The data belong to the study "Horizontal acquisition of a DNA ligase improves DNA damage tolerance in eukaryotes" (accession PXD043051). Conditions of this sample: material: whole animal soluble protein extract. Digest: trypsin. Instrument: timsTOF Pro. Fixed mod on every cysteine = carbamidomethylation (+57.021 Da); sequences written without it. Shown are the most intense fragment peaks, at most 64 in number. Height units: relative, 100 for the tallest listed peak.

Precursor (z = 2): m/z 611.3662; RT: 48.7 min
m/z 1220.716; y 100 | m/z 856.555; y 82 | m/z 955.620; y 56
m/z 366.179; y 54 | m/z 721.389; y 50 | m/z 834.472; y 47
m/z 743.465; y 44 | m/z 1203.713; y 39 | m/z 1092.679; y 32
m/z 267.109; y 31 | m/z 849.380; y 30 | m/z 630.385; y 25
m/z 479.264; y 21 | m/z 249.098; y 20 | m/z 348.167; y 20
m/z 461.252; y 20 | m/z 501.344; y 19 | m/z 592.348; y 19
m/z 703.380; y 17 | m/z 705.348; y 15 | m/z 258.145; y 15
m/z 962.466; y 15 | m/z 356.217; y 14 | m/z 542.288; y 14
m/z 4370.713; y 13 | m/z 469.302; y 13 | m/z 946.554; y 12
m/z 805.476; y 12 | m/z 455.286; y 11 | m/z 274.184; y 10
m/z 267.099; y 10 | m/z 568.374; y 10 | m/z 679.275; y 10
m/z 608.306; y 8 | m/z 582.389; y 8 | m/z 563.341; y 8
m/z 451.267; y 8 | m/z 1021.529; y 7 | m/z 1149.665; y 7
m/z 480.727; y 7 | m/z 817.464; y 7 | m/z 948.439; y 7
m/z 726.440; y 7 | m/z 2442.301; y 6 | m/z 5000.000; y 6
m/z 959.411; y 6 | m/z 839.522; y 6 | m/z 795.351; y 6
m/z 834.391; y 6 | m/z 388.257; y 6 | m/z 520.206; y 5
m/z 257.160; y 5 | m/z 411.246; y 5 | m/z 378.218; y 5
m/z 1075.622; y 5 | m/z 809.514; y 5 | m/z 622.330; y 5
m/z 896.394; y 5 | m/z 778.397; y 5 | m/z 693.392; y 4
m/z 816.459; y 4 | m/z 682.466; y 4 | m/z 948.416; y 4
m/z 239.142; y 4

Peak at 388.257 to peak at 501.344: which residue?
Difference 113.087, in line with leucine or isoleucine (L/I) (residue mass 113.084).

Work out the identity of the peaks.
388.26: y3 +IQK | 501.34: y4 +L | 630.39: y5 +E | 743.47: y6 +I | 856.56: y7 +L | 955.62: y8 +V | 1092.68: y9 +H | 267.11: b2 +EH | 366.18: b3 +V | 479.26: b4 +L | 592.35: b5 +I | 721.39: b6 +E | 834.47: b7 +L | 1075.62: b9 +IQ | 257.16: y2-H2O | 258.15: y2-NH3 | 726.44: y6-NH3 | 839.52: y7-NH3 | 469.30: y8-H2O^2 | 249.10: b2-H2O | 348.17: b3-H2O | 461.25: b4-H2O | 703.38: b6-H2O | 816.46: b7-H2O | 451.27: a4 | 693.39: a6 | 356.22: LIE internal | 455.29: VLIE internal

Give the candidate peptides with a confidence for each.
1. EHVLIELIQK | 0.99

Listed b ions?
b2, b3, b4, b5, b6, b7 and b9.

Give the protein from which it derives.
Spermatogenesis-associated protein 6 N-terminal domain-containing protein (EDS130_LOCUS4461, A0A814J7D5, Adineta ricciae), residues 82 to 91; it is shared, with other genes numbering 1.

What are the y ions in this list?
y3, y4, y5, y6, y7, y8 and y9.

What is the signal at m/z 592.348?
What appears at m/z 592.348 is b5, namely the first 5 residues (EHVLI), charge 1+.